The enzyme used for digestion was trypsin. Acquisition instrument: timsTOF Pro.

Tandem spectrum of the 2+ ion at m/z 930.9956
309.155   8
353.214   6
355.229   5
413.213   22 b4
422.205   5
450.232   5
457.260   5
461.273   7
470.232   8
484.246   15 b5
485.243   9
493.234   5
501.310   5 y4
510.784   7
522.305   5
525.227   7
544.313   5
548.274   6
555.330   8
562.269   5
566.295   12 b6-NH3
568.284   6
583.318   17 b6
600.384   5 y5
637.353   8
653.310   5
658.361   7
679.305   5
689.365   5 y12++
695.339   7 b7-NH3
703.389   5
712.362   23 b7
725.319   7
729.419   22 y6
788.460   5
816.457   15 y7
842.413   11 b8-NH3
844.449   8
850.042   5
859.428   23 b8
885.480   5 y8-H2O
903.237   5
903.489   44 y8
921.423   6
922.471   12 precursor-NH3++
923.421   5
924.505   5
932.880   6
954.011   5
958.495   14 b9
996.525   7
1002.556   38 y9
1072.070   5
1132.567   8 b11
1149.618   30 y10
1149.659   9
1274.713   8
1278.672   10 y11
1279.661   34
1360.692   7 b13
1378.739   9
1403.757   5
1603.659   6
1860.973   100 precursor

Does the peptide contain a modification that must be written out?
No, none to report.

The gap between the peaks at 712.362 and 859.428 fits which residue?
Gap of 147.066 observed, consistent with residue mass 147.068 for phenylalanine (F).

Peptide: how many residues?
17 residues long.

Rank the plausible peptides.
* NLGQAVEFVSSEVLNVR (confidence 99%)

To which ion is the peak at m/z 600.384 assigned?
At m/z 600.384: y5, corresponding to the last 5 residues (VLNVR), charge 1+.

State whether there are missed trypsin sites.
Missed sites: 0.

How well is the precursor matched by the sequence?
The m/z calculates to 930.9943, so the error is +1.4 ppm.

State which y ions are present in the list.
y4, y5, y6, y7, y8, y9, y10, y11 and y12.